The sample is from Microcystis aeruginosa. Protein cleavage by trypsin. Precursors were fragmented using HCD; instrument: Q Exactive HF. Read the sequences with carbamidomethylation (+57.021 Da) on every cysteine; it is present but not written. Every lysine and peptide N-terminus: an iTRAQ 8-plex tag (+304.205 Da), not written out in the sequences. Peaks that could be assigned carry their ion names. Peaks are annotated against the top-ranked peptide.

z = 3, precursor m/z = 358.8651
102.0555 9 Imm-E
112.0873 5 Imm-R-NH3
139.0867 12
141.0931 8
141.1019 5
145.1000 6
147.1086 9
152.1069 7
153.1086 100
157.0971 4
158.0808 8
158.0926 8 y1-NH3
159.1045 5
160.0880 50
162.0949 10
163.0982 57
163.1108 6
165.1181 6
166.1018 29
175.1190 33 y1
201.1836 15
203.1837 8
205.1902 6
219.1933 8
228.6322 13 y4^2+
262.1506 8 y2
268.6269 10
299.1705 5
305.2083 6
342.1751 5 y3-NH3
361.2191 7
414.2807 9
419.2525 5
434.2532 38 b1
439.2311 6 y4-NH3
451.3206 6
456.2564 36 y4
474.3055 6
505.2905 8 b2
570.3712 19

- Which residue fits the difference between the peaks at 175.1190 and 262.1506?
  Gap 87.0316: serine (S), residue mass 87.0320.

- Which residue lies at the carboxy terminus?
  R, that is, arginine.

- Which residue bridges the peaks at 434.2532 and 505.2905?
  It works out to 71.0373, which fits alanine (A) (residue mass 71.0371).

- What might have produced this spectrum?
  EANPPSR (98%)

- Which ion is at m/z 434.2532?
  mz=434.2532; ion=b1; description=the first residue (E), charge 1+

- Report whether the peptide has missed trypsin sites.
  Zero.

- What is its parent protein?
  Transcription termination/antitermination protein NusA (nusA, B0JU69), residues 254 to 260.

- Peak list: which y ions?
  y1, y2 and y4.